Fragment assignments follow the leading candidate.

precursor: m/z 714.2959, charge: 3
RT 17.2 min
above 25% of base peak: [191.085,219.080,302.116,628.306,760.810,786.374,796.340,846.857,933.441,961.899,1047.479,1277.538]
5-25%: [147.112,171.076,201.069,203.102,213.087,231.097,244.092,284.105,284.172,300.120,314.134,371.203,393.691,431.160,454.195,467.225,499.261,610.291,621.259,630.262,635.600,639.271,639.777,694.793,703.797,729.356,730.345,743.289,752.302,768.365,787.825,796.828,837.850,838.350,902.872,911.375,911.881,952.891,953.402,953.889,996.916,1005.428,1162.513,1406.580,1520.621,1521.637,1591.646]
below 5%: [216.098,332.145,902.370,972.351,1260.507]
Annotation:
ion	m/z
y(7)	786.37
y(15)(2+)	846.86
a(2)	191.09
y(8)	933.44
y(14)(2+)	796.34
y(11)	1277.54
b(2)	219.08
b(3)-H2O	302.12
y(17)(2+)	961.90
y(5)	628.31
y(13)(2+)	760.81
y(9)	1047.48
internal-TE	231.10
y(6)	729.36
y(3)	371.20
y(10)	1162.51
y(18)(2+)	1005.43
internal-TE-CO	203.10
y(13) 13C	1521.64
y(15)-NH3(2+)	838.35
y(7)-H2O	768.37
y(13)-NH3(2+)	752.30
b(2)-H2O	201.07
y(18)-NH3(2+)	996.92
y(16)(2+) 13C	911.88
y(2)	284.17
y(12)	1406.58
y(12)(2+)	703.80
internal-TE-H2O	213.09
y(17)-NH3(2+)	953.40
y(4)	499.26
y(16)-NH3(2+)	902.87
y(8)(2+)	467.23
y(13)	1520.62
internal-TET-H2O	314.13
y(14)-NH3(2+)	787.83
internal-NE	244.09
y(7)(2+)	393.69
y(15)-H2O(2+)	837.85
y(16)(2+)	911.38
y(5)-H2O	610.29
y(12)-H2O(2+)	694.79
b(4)-H2O	431.16
y(11)-H2O(2+)	630.26
y(17)-H2O(2+)	952.89
y(1)	147.11
y(11)(2+) 13C	639.78
y(11)(2+)	639.27
y(14)	1591.65
b(6)	621.26
y(16)-H2O(2+)	902.37
internal-TET	332.15
internal-QS	216.10
y(11)-NH3	1260.51
Interpretation: MSTETANEDDNFGTEQSHK, 99%
Theoretical neutral mass: 2139.8651 Da
Mass error: +0.4 ppm
Backbone bonds with an ion: 18 of 18
Protein's organism: Nezara viridula

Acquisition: Organism(s): Nezara viridula. Sample details: material: salivary glands; sex and stage: mature female; extract: soluble protein extract, trypsin digest. The enzyme used for digestion was trypsin. Note that the instrument was Q Exactive Plus.